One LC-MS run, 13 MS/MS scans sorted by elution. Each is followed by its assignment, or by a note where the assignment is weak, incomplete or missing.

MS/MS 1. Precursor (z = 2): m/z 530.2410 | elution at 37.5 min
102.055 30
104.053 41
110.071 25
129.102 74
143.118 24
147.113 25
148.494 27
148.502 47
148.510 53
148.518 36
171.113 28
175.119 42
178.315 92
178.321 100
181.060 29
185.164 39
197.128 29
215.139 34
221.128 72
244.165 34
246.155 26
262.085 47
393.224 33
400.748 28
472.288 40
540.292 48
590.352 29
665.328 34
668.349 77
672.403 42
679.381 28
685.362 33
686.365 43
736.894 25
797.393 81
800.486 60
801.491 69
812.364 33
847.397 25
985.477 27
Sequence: NM[Oxidation]EQFFAR isolated at M+1
Chance of being right: 99%
Matched intensity: 25%
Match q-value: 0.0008
Observed mass: 1058.467 Da (M+1 peak)
Residues whose order the peaks leave open: N1-M2
Marked peaks:
y6: 797.39
y5: 668.35
y4: 540.29
b2: 262.09
y1: 175.12
Imm-M: 104.05
y3: 393.22
Imm-E: 102.06
y2: 246.16

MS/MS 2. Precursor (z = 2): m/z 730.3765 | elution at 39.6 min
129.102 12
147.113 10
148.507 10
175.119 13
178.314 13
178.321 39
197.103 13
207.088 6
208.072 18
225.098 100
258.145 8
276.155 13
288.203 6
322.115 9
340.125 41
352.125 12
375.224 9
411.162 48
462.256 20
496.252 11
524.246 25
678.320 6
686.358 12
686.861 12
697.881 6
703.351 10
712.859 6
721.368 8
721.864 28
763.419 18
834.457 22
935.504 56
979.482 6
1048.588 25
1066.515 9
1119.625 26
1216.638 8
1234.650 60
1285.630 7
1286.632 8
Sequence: SHDALTASTLSVEK isolated at M+1
Chance of being right: 99%
Matched intensity: 81%
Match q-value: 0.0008
Observed mass: 1458.738 Da (M+1 peak)
Residues whose order the peaks leave open: S8-L10
Marked peaks:
b2: 225.10
y12: 1234.65
y9: 935.50
b4: 411.16
b3: 340.13
p-NH3++ isotope: 721.86
y11: 1119.63
y10: 1048.59
b5: 524.25
y8: 834.46
y4: 462.26
y7: 763.42
y2: 276.16
a2: 197.10
y13++ isotope: 686.86
y13++: 686.36
y1-H2O: 129.10
a5: 496.25
y1: 147.11
b11-H2O: 1066.52
b3-H2O: 322.12
y3: 375.22
y2-H2O: 258.15
p-NH3++: 721.37
y12-H2O: 1216.64
b2-H2O: 207.09
b10-H2O: 979.48
b7-H2O: 678.32

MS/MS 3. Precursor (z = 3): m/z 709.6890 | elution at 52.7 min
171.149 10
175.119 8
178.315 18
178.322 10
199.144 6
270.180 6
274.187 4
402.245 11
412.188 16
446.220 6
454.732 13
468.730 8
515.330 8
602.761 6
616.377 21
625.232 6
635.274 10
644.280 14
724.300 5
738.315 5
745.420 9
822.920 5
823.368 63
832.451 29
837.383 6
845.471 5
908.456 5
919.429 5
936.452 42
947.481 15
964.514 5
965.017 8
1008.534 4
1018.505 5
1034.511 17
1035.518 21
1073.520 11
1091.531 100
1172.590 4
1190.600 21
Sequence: VVSHDGNNLVGSDSETIQVR isolated at M+1
Chance of being right: 95%
Matched intensity: 77%
Observed mass: 2126.045 Da (M+1 peak)
Residues whose order the peaks leave open: S3-N8
Marked peaks:
y10: 1091.53
b8: 823.37
b9: 936.45
y7: 832.45
y11: 1190.60
y5: 616.38
b10: 1035.52
y9: 1034.51
b8++: 412.19
y8: 947.48
y10-H2O: 1073.52
y3: 402.25
a2: 171.15
y6: 745.42
y4: 515.33
b9++: 468.73
y1: 175.12
b2: 199.14
LVG internal: 270.18
a9: 908.46
b9-NH3: 919.43
y2: 274.19
y11-H2O: 1172.59

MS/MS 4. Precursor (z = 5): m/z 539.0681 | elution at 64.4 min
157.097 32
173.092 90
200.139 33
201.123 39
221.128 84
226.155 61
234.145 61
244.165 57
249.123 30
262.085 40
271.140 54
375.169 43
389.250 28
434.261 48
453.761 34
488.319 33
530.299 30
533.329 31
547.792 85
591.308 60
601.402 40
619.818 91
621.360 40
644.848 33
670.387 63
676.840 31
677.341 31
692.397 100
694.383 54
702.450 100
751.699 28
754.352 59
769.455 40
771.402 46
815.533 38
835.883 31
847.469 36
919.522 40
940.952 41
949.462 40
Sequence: TATFM[Oxidation]PKPLYGDNGSGMHVHVSISK isolated at M+1
Chance of being right: 98%
Matched intensity: 54%
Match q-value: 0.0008
Observed mass: 2690.304 Da (M+1 peak)
Residues whose order the peaks leave open: T1-A2, T3-K7, P8-D12, G16-M17, S22-I23, S24-K25
Marked peaks:
y12++: 619.82
b2: 173.09
y10++: 547.79
TF-CO internal: 221.13
y6: 670.39
y2: 234.15
PK internal: 226.16
y11++: 591.31
y15-NH3++: 754.35
y4: 434.26
y18-NH3++: 940.95
y18++: 949.46
y7: 769.46
SI internal: 201.12
y8++: 453.76
y16-NH3++: 835.88
y13++ isotope: 677.34
y13++: 676.84
y5: 533.33
TF internal: 249.12

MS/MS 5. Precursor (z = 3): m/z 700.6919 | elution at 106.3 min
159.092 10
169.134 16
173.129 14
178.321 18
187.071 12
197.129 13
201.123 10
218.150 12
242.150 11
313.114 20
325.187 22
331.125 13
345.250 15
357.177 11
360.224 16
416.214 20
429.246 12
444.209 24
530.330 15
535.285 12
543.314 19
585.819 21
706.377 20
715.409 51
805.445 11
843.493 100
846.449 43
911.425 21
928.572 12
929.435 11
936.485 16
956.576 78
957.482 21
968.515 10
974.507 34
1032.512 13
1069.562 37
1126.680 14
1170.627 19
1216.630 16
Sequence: WAEELAAGTPVQMGQGIAAAK isolated at M+1
Chance of being right: 90%
Matched intensity: 37%
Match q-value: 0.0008
Observed mass: 2099.054 Da (M+1 peak)
Residues whose order the peaks leave open: W1-T9, P10-V11, G14-Q15, G16-I17, A20-K21
Marked peaks:
y8: 715.41
y9: 846.45
y10: 974.51
PVQ internal: 325.19
y12++: 585.82
b9-H2O: 911.43
y10-NH3: 957.48
y12: 1170.63
y4: 360.22
y6: 530.33
y2: 218.15
GIA internal: 242.15
b9: 929.44
y2-NH3: 201.12
Imm-W: 159.09

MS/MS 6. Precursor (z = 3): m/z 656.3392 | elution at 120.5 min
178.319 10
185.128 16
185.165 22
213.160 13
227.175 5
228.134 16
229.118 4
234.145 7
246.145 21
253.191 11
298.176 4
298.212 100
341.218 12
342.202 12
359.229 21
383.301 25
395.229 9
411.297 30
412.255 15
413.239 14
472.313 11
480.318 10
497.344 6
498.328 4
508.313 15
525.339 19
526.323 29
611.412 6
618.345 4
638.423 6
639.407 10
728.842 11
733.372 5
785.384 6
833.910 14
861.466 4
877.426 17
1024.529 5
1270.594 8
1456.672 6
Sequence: VLSPLWDMYKDGVDISK isolated at M+1
Chance of being right: 98%
Matched intensity: 22%
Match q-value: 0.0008
Observed mass: 1965.996 Da (M+1 peak)
Residues whose order the peaks leave open: V1-L2, D7-M8, G12-I15, S16-K17
Marked peaks:
a2: 185.17
y15++: 877.43
y14++: 833.91
b2: 213.16
y12++: 728.84
y11: 1270.59
y2: 234.15
y12: 1456.67
y13++: 785.38
y7: 733.37
y9: 1024.53
y6: 618.35
y8: 861.47
LSP internal: 298.18

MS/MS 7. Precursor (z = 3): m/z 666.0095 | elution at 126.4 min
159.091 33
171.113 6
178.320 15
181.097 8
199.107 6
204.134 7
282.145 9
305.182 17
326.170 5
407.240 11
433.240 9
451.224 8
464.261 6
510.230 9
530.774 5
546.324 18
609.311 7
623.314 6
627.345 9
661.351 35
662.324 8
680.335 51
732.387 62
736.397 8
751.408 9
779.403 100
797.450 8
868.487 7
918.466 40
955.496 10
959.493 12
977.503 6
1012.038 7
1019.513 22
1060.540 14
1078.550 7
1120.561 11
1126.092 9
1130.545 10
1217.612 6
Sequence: [Carbamyl]-LLHGSEVPTTWADLQTGK
Chance of being right: 85%
Matched intensity: 83%
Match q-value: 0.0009
Observed mass: 1995.007 Da
Residues whose order the peaks leave open: L1-H3, S5-E6, G17-K18
Marked peaks:
b7: 779.40
y7: 732.39
b6: 680.34
y8: 918.47
y6: 661.35
Imm-W: 159.09
y9: 1019.51
y5: 546.32
y3: 305.18
b10-H2O: 1060.54
b9-H2O: 959.49
y10: 1120.56
b3: 407.24
a7: 751.41
y4: 433.24
y8-NH3++: 451.22
PT-H2O internal: 181.10
b6-H2O: 662.32
b10: 1078.55
y2: 204.13
y11++: 609.31
PT-CO internal: 171.11
PT internal: 199.11
b4: 464.26
b9: 977.50
y11: 1217.61
b10-H2O++: 530.77
EVP internal: 326.17

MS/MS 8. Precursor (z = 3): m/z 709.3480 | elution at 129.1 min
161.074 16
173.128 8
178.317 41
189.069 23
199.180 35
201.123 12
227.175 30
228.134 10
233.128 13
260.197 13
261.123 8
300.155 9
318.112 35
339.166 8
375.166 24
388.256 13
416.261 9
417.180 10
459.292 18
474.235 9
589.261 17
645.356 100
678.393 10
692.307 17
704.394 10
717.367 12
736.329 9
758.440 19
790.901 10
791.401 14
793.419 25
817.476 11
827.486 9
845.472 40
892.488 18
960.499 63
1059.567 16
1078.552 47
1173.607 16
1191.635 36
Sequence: GMEVQFPYNVDSIGEAGALK isolated at M+1
Chance of being right: 99%
Matched intensity: 65%
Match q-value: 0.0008
Observed mass: 2125.022 Da (M+1 peak)
Residues whose order the peaks leave open: G1-M2, P7-Y8, G14-E15, G17-A18, L19-K20
Marked peaks:
y7: 645.36
y10: 960.50
y9: 845.47
b3: 318.11
PYN internal: 375.17
b2: 189.07
y8: 758.44
y5: 459.29
b6: 692.31
PYNVD internal: 589.26
y11: 1059.57
a2: 161.07
y12: 1173.61
y15++ isotope: 791.40
y2: 260.20
PY-CO internal: 233.13
y4: 388.26
y14++: 717.37
SI internal: 201.12
b4: 417.18
VQ internal: 228.13
y15++: 790.90
PYNV internal: 474.24
IGE internal: 300.16
SI-CO internal: 173.13
PY internal: 261.12

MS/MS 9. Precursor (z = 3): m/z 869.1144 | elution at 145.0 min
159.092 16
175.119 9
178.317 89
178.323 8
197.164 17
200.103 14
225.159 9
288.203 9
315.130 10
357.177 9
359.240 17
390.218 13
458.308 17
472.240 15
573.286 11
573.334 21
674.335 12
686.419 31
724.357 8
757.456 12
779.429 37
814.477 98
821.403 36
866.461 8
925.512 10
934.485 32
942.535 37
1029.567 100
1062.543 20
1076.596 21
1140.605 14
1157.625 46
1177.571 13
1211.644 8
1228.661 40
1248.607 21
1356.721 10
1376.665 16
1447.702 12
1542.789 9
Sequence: KDEVTTFLQDAQAQSQGALDVALR isolated at M+1
Chance of being right: 99%
Matched intensity: 77%
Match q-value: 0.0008
Observed mass: 2604.321 Da (M+1 peak)
Residues whose order the peaks leave open: K1-V4
Marked peaks:
y10: 1029.57
y8: 814.48
y11: 1157.63
y12: 1228.66
y9: 942.54
b7: 821.40
b8: 934.49
y6: 686.42
y5: 573.33
b11: 1248.61
b9: 1062.54
y3: 359.24
y4: 458.31
b12: 1376.67
b4: 472.24
y11-NH3: 1140.61
AQ internal: 200.10
b10: 1177.57
y7: 757.46
b6: 674.34
b13: 1447.70
b5: 573.29
y13: 1356.72
QDA internal: 315.13
y9-NH3: 925.51
y1: 175.12
LQD internal: 357.18
y15: 1542.79
y2: 288.20
b13++: 724.36
y12-NH3: 1211.64

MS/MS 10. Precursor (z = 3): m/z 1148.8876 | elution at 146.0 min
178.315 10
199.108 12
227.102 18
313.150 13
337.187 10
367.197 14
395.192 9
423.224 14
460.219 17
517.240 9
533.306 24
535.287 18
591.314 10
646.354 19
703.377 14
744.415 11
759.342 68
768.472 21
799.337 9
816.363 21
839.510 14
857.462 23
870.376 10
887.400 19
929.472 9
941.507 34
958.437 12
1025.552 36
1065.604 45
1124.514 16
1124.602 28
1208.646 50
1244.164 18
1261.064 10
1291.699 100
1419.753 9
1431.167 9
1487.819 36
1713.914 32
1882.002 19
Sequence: GLINNAGLAVGTDPAPKC[Carbamidomethyl]DLDDWETMVDTNIK isolated at M+1
Chance of being right: 50%
Observed mass: 3443.641 Da (M+1 peak)
Marked peaks:
y19++: 1124.51
y22++: 1261.06
y9-NH3++: 517.24
y26++: 1431.17

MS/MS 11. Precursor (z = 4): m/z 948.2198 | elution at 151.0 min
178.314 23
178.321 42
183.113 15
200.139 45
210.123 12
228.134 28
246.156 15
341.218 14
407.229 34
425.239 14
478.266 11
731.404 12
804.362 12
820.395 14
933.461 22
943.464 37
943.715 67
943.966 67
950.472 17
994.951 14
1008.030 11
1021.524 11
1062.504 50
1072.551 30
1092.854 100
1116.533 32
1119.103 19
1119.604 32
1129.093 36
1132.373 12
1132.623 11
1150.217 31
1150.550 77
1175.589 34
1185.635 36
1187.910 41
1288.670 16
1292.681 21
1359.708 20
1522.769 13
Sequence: QVLTAPDTDASYRVDDSTALFYALLESDKVEEAR isolated at M+1
Chance of being right: 90%
Matched intensity: 66%
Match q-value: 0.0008
Observed mass: 3788.850 Da (M+1 peak)
Residues whose order the peaks leave open: Q1-V2, P6-D16, S17-F21, S27-D28, K29-E32, A33-R34
Marked peaks:
y29+++: 1092.85
y31+++ isotope: 1150.55
p-NH3++++: 943.72
p-NH3++++ isotope: 943.97
y9: 1062.50
a2: 200.14
y32+++: 1187.91
p-H2O++++: 943.46
y10: 1175.59
y30+++: 1116.53
y31+++: 1150.22
b2: 228.13
y8: 933.46
y12: 1359.71
y11: 1288.67
y2: 246.16
b3: 341.22
b4-NH3: 425.24
y13: 1522.77
y6: 731.40
b2-H2O: 210.12
y18++: 1021.52

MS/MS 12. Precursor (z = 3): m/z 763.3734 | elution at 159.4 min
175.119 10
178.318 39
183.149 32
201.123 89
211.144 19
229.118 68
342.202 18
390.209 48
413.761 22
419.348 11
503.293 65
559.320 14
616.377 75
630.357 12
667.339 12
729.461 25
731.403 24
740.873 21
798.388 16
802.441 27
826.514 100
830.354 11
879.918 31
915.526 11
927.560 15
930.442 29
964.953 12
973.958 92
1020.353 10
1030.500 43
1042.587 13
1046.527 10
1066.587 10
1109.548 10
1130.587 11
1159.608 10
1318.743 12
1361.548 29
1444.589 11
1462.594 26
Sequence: DLLSTYDFPGDDTPIIIGSAR plus a sodium ion in place of a proton (+21.982 Da), site not determined
Chance of being right: 90%
Observed mass: 2287.098 Da
Marked peaks:
y8: 826.51
y18++: 973.96
a2: 201.12
y6: 616.38
b2: 229.12
y5: 503.29
y4: 390.21
y19++: 1030.50
PI-CO internal: 183.15
y16++: 879.92
y17++: 930.44
b12: 1361.55
b13: 1462.59
y7: 729.46
y8++: 413.76
PI internal: 211.14
b3: 342.20
y15++: 798.39
y9: 927.56
y10: 1042.59
y18-H2O++: 964.95
b13-H2O: 1444.59
b7: 830.35
y1: 175.12

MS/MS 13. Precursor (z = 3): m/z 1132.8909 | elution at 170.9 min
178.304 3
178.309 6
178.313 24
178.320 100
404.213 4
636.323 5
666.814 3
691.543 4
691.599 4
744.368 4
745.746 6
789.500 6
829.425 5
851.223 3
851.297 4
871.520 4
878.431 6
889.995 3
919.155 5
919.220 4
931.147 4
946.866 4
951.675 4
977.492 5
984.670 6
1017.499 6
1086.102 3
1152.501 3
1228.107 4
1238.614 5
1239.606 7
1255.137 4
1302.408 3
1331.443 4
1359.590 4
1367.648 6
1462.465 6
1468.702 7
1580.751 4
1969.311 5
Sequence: FGVSAAAASAGPAAAAAVVEEQTEFNVMLTEAGEK isolated at M+2
Chance of being right: 60%
Observed mass: 3395.651 Da (M+2 peak)
Marked peaks:
y13: 1468.70
y12: 1367.65
y8: 878.43
y9: 977.49
y11: 1238.61
y4: 404.21
b9-H2O: 744.37

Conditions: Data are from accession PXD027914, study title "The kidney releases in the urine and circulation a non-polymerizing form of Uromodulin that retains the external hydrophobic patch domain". Sample details: organism: Homo sapiens; method: Orbitrap Fusion Lumos, trypsin digest, EThcD. The sample was digested using trypsin. The experiment used HCD for fragmentation.